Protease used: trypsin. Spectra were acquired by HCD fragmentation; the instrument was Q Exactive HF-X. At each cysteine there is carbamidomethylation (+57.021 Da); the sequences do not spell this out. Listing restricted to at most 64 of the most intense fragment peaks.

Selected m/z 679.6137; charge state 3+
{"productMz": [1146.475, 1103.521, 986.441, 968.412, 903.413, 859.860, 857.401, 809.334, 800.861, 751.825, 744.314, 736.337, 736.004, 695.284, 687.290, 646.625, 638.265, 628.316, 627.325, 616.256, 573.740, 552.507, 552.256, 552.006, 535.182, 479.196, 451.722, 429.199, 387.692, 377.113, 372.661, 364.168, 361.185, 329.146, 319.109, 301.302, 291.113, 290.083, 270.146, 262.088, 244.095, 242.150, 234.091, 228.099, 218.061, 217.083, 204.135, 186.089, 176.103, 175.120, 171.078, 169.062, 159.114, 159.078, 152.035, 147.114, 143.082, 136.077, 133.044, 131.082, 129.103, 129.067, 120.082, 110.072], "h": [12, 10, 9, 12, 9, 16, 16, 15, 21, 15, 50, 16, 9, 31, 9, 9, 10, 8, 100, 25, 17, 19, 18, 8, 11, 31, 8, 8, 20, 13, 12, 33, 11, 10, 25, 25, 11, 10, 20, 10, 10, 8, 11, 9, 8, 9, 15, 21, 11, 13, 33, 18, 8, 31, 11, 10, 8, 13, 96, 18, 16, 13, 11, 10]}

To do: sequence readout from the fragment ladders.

With a charge of 3+, the precursor at m/z 679.6137 amounts to 2035.819 Da as a neutral molecule.

Stepping through the y ions from the C-terminus, beginning from water plus a proton (19.018):
y1 147.114: +128.096 = K
y2 204.135: +57.021 = G
y3 364.168: +160.033 = C(+57.02)
y4 479.196: +115.028 = a gap consistent with D
y5 616.256: +137.060 = H
y6 687.290: +71.034 = A
y7 744.314: +57.024 = G
y8 857.401: +113.087 = L/I
y9 986.441: +129.040 = E
y10 1146.475: +160.034 = C(+57.02)
Remaining mass between the last y ion and MH+: 890.35 = residues not identified by this step

b ions read from the N-terminal end; the starting point is a proton (1.007):
b2 159.078: +158.071 = maybe A + S, or G + T; order not shown
b3 319.109: +160.031 = C(+57.02)
b5 535.182: +216.073 = maybe D + T, or E + S; order not shown

Given the precursor mass, the b ion at 535.182 and the y ion at 1146.475 break bonds that are 356.18 apart: residues not identified by this step

What the steps support is [158.071 Da]C[216.073 Da][356.18 Da]CELGAH[115.028 Da]CGK; they leave the rest open. Any L could be I.

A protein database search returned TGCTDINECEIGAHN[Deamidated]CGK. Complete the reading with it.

The gap of 158.071 is TG, calculated 158.069.
The gap of 216.073 is TD, calculated 216.075.
The gap of 356.18 is INE, calculated 356.170.
The gap of 115.028 is N[Deamidated], calculated 115.027.
The whole peptide comes to 2035.803 Da, against 2035.819 measured.

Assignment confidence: near certain
Fragment ions: C(cam) immonium 133.044; y7 744.314; y3 364.168; y4 479.196; b2 159.078; y12++ 695.284; y5 616.256; b3 319.109; a2 131.082; y10++ 573.740; y1-H2O 129.103; y15++ 859.860; y8 857.401; y14++ 809.334; y2 204.135; y13++ 751.825; internal CTD 377.113; y10 1146.475; y7++ 372.661; a3 291.113; b5 535.182; y11++ 638.265; H immonium 110.072; y1 147.114; y9 986.441; y6 687.290; y8++ 429.199; internal IGA 242.150